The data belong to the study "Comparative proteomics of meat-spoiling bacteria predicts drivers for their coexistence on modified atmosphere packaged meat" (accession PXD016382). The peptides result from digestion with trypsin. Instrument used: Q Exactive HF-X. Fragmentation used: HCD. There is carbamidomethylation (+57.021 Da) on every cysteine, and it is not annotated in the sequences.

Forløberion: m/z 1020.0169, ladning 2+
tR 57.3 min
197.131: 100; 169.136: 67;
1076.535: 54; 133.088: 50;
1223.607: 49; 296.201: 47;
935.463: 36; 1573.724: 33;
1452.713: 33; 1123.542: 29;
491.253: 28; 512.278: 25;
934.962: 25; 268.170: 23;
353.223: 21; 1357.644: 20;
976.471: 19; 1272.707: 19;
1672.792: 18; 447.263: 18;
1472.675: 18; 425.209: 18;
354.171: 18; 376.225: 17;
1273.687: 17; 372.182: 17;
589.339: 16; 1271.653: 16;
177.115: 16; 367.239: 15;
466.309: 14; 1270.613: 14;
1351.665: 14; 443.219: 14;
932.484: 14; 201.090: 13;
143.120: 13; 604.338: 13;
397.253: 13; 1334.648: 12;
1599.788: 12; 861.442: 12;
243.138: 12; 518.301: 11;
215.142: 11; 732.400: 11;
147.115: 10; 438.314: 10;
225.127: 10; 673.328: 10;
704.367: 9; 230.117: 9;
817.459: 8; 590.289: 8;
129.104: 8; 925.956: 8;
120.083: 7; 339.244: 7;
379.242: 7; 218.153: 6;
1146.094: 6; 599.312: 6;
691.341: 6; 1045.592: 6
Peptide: GIPVVTDSFFDEQIDTQK [high, 99%]
PTMs: none
Theoretical neutral mass: 2037.9895 Da
Mass error: +14.6 ppm
Protein: Cadmium-translocating P-type ATPase (cadA, A0A7Z8G4N3)
Protein's organism: Carnobacterium divergens
Neutral mass: 2038.019 Da
Residues the ladder does not order: G1-I2, T16-Q17
Matched peaks:
296.201,int. PVV
935.463,y16(2+)+i
1573.724,y13
1123.542,y9
491.253,y4
512.278,int. PVVTD
934.962,y16(2+)
268.170,b3
1357.644,y11
976.471,y8
1672.792,y14
1472.675,y12
376.225,y3
367.239,b4
466.309,b5
1270.613,y10
143.120,a2
604.338,y5
397.253,int. PVVT
861.442,y7
732.400,y6
147.115,y1
438.314,a5
129.104,y1-H2O
925.956,y16-H2O(2+)
120.083,Imm-F
339.244,a4
599.312,int. PVVTDS